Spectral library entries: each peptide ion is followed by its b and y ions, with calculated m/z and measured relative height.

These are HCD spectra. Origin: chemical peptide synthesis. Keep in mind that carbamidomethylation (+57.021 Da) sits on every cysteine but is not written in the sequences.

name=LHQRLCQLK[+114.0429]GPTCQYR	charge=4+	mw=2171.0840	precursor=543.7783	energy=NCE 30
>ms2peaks
175.119: 24 "y1"; 251.150: 87 "b2"; 313.639: 12 "y4^2+"; 338.182: 23 "y2"; 404.716: 13 "b6^2+"; 412.690: 39 "y6^2+"; 431.240: 10 "b9^3+"; 441.200: 8 "y7^2+"; 466.241: 41 "y3"; 468.745: 43 "b7^2+"
482.598: 14 "b11^3+"; 562.269: 25 "y8^2+"; 618.811: 10 "y9^2+"; 626.271: 100 "y4"; 641.321: 42 "y14^3+"; 646.356: 24 "b9^2+"; 674.867: 25 "b10^2+"; 687.007: 54 "y15^3+"; 727.319: 69 "y5"; 824.372: 82 "y6"
881.393: 90 "y7"; 936.483: 11 "b7"; 1049.567: 9 "b8"; 1123.531: 10 "y8"
END

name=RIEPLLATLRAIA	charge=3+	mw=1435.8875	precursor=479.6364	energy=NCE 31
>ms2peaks
248.648: 9 "b4^2+"; 270.192: 2 "b2"; 322.708: 3 "y6^2+"; 361.732: 6 "b6^2+"; 397.250: 3 "b7^2+"; 399.235: 10 "b3"; 430.277: 12 "y4"; 496.288: 25 "b4"; 543.361: 22 "y5"; 582.367: 15 "b10^2+"
609.372: 100 "b5"; 617.885: 20 "b11^2+"; 644.409: 54 "y6"; 674.427: 8 "b12^2+"; 715.446: 73 "y7"; 722.456: 39 "b6"; 793.493: 9 "b7"; 828.530: 12 "y8"
END

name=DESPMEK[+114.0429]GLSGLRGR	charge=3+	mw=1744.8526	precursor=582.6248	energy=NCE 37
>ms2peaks
175.119: 19 "y1"; 232.140: 6 "y2"; 245.077: 49 "b2"; 332.109: 4 "b3"; 408.246: 17 "y8^2+"; 529.315: 39 "y9^2+"; 593.836: 58 "y10^2+"; 645.379: 6 "y6"; 659.356: 67 "y11^2+"; 707.883: 100 "y12^2+"
751.399: 50 "y13^2+"; 815.485: 6 "y8"
END

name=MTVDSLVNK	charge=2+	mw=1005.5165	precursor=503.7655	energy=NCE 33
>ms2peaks
147.113: 22 "y1"; 233.095: 62 "b2"; 261.156: 100 "y2"; 332.164: 1 "b3"; 360.224: 46 "y3"; 387.721: 2 "y7^2+"; 447.191: 3 "b4"; 473.308: 13 "y4"; 560.340: 51 "y5"; 647.307: 1 "b6"
675.367: 94 "y6"; 774.436: 92 "y7"; 875.483: 57 "y8"
END

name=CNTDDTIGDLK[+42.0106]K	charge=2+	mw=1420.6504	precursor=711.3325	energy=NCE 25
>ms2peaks
147.113: 25 "y1"; 275.081: 59 "b2"; 317.218: 24 "y2"; 376.129: 22 "b3"; 430.302: 17 "y3"; 491.155: 14 "b4"; 545.329: 11 "y4"; 602.351: 100 "y5"; 606.182: 14 "b5"; 707.230: 7 "b6"
715.435: 39 "y6"; 816.483: 34 "y7"; 820.314: 7 "b7"; 931.509: 38 "y8"; 992.363: 8 "b9"; 1046.536: 48 "y9"; 1147.584: 83 "y10"; 1261.627: 11 "y11"
END

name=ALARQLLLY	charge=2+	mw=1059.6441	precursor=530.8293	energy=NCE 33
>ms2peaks
182.081: 34 "y1"; 185.128: 4 "b2"; 270.666: 2 "b5^2+"; 295.165: 26 "y2"; 327.208: 8 "b6^2+"; 383.750: 2 "b7^2+"; 412.267: 5 "b4"; 540.325: 9 "b5"; 653.409: 44 "b6"; 766.493: 100 "b7"
805.493: 1 "y6"; 876.530: 9 "y7"; 879.577: 30 "b8"
END

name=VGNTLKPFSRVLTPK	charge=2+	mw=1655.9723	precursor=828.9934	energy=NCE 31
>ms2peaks
147.113: 3 "y1"; 244.166: 35 "y2"; 271.140: 6 "b3"; 345.213: 10 "y3"; 372.188: 12 "b4"; 485.272: 12 "b5"; 522.814: 2 "y9^2+"; 550.814: 2 "b10^2+"; 586.861: 7 "y10^2+"; 600.348: 4 "b11^2+"
613.367: 4 "b6"; 643.403: 2 "y11^2+"; 656.890: 5 "b12^2+"; 693.927: 5 "y12^2+"; 707.414: 20 "b13^2+"; 710.420: 1 "b7"; 713.467: 1 "y6"; 750.948: 4 "y13^2+"; 755.941: 2 "b14^2+"; 779.459: 6 "y14^2+"
800.499: 2 "y7"; 947.567: 2 "y8"; 1044.620: 100 "y9"; 1100.621: 1 "b10"; 1172.715: 23 "y10"; 1199.690: 2 "b11"; 1285.799: 7 "y11"; 1312.774: 8 "b12"; 1386.847: 3 "y12"; 1413.821: 15 "b13"
END

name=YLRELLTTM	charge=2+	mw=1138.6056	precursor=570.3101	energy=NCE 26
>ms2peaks
150.058: 66 "y1"; 251.106: 100 "y2"; 277.155: 2 "b2"; 352.154: 20 "y3"; 394.737: 3 "b6^2+"; 433.256: 4 "b3"; 445.261: 8 "b7^2+"; 465.238: 2 "y4"; 495.785: 7 "b8^2+"; 562.298: 65 "b4"
675.382: 20 "b5"; 788.466: 79 "b6"; 863.466: 19 "y7"; 889.514: 92 "b7"; 976.550: 2 "y8"; 990.562: 54 "b8"
END

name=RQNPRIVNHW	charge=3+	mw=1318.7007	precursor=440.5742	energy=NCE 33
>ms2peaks
205.097: 14 "y1"; 285.167: 2 "b2"; 326.686: 9 "b5^2+"; 342.156: 5 "y2"; 383.228: 2 "b6^2+"; 399.210: 8 "b3"; 432.762: 8 "b7^2+"; 456.199: 1 "y3"; 489.783: 100 "b8^2+"; 555.267: 1 "y4"
558.313: 41 "b9^2+"; 668.352: 2 "y5"; 978.559: 4 "b8"
END

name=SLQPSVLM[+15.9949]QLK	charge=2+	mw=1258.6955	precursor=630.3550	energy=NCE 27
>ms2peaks
147.113: 3 "y1"; 201.123: 24 "b2"; 329.182: 16 "b3"; 388.255: 2 "y3"; 417.741: 1 "y7^2+"; 466.268: 22 "y8^2+"; 530.297: 4 "y9^2+"; 535.291: 6 "y4"; 648.375: 12 "y5"; 747.443: 3 "y6"
834.475: 5 "y7"; 931.528: 100 "y8"; 1059.587: 3 "y9"
END

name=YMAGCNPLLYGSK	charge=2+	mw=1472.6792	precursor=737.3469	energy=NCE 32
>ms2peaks
147.113: 9 "y1"; 234.145: 10 "y2"; 291.166: 44 "y3"; 295.111: 70 "b2"; 366.148: 11 "b3"; 389.229: 3 "y7^2+"; 423.170: 3 "b4"; 454.230: 65 "y4"; 526.266: 3 "y9^2+"; 567.314: 39 "y5"
590.295: 2 "y11^2+"; 655.815: 3 "y12^2+"; 680.398: 7 "y6"; 697.243: 3 "b6"; 777.451: 91 "y7"; 891.493: 33 "y8"; 907.380: 2 "b8"; 1020.464: 2 "b9"; 1051.524: 15 "y9"; 1108.546: 55 "y10"
1179.583: 100 "y11"; 1310.623: 9 "y12"
END